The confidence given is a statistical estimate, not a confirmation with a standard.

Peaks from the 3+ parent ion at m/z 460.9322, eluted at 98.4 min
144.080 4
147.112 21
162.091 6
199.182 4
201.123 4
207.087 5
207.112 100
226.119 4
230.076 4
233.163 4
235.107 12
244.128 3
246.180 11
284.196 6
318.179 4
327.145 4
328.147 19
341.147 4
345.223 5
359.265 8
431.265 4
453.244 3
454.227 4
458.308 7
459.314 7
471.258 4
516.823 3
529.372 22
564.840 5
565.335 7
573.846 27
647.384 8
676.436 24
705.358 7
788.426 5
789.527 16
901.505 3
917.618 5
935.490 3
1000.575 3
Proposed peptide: SFNDKLFGLLVK 99%
Modifications: none; Calculated mass: 1379.7813 Da; Precursor error: -4.7 ppm; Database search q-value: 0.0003; From protein: Vesicle-fusing ATPase (NSF, P18708); Location: 139-150; Species: Cricetulus griseus; Neutral mass: 1379.775 Da; Termini: one end was not made by the enzyme; Residues whose order the peaks leave open: G8-L9
Ions assigned:
207.11: a2
573.85: y10++
676.44: y6
529.37: y5
147.11: y1
789.53: y7
235.11: b2
246.18: y2
359.27: y3
647.38: y11++
459.31: y8++
565.34: y10-NH3++
705.36: b6
284.20: internal GLL
564.84: y10-H2O++
917.62: y8
471.26: internal NDKL
431.27: internal LFGL
318.18: internal LFG
230.08: internal ND
244.13: internal DK
516.82: y9++

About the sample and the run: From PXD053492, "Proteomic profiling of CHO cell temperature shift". This sample is of Cricetulus griseus origin. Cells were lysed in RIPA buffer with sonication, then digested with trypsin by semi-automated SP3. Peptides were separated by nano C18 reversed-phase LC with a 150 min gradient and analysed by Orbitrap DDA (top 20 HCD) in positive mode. The sample: strain: CHO-K1 (monoclonal antibody producing); material: cells; medium: SFM-II; treatment: temperature shift to 31 °C. Protease used: trypsin. Acquisition details: instrument Orbitrap Eclipse, fragmentation HCD.